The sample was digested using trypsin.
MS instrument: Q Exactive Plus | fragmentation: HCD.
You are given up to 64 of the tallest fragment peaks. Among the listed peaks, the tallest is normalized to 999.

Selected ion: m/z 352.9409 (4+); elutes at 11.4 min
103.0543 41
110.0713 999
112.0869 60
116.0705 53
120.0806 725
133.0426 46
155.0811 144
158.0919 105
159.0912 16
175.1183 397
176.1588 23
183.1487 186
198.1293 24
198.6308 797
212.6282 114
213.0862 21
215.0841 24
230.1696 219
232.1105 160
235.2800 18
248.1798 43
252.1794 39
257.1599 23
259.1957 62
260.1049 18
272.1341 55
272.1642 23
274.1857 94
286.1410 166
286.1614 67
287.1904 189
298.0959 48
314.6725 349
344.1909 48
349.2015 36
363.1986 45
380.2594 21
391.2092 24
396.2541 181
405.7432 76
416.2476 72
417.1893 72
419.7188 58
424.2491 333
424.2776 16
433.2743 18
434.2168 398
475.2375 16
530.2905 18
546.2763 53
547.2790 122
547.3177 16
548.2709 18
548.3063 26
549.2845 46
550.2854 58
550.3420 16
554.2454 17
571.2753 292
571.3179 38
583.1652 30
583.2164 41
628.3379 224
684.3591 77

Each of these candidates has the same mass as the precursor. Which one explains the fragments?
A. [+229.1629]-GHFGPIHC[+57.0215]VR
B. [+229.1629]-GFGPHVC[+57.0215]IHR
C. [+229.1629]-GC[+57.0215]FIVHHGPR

Select A ([+229.1629]-GHFGPIHC[+57.0215]VR). For the b and y ions, the match counts are 16 for A, 5 for B and 2 for C.

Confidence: confident
Fragment matches: 110.07 Imm-H | 112.09 Imm-R-NH3 | 120.08 Imm-F | 133.04 Imm-C(cam) | 155.08 internal GP | 158.09 y1-NH3 | 175.12 y1 | 212.63 b2++ | 230.17 cleaved tag | 232.11 internal C[+57.0215]V-CO | 257.16 y2-NH3 | 259.20 a1 | 260.10 internal C[+57.0215]V | 274.19 y2 | 286.14 y4++ | 286.16 b3++ | 287.19 b1 | 298.10 internal HC[+57.0215] | 314.67 b4++ | 363.20 b5++ | 391.21 y6++ | 396.25 a2 | 417.19 y3-NH3 | 419.72 y7++ | 424.25 b2 | 434.22 y3 | 554.25 y4-NH3 | 571.28 y4 | 571.32 b3 | 628.34 b4 | 684.36 y5